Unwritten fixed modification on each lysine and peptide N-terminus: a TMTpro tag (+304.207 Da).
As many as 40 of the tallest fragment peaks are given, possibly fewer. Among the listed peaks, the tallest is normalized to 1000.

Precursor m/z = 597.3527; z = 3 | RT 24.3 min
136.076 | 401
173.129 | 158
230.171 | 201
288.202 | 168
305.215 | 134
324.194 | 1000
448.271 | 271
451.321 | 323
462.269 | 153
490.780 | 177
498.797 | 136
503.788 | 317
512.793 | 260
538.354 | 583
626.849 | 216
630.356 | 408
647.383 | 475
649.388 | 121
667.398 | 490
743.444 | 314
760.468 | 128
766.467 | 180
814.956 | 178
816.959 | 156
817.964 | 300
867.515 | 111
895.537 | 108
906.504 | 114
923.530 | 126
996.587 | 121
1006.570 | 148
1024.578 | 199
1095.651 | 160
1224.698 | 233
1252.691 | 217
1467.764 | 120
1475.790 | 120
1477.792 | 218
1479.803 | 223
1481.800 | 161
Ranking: {"RADLYTVESK": 0.99}
Calculated monoisotopic mass: 1789.0231 Da | Bonds covered: 7 of 9 | Protein match: Omega-amidase NIT2 (Nit2, Q9JHW2) | Position in protein: 265-274 | Taxon: Mus musculus | Observed mass: 1789.036 Da
Labelled peaks:
- imm. Y, 136.076
- cleaved tag, 305.215
- b3(2+), 324.194
- y1, 451.321
- b5(2+), 462.269
- b6-H2O(2+), 503.788
- b6(2+), 512.793
- y2, 538.354
- b8(2+), 626.849
- b3-NH3, 630.356
- b3, 647.383
- y3-H2O, 649.388
- y3, 667.398
- b4-NH3, 743.444
- b4, 760.468
- y4, 766.467
- y5, 867.515
- a5, 895.537
- b5-NH3, 906.504
- b5, 923.530
- a6, 996.587
- b6-H2O, 1006.570
- b6, 1024.578
- a8, 1224.698
- b8, 1252.691

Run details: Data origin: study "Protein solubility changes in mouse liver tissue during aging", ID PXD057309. The sample was obtained from Mus musculus. The protease used was trypsin. Run on Orbitrap Exploris 480, fragmented with HCD.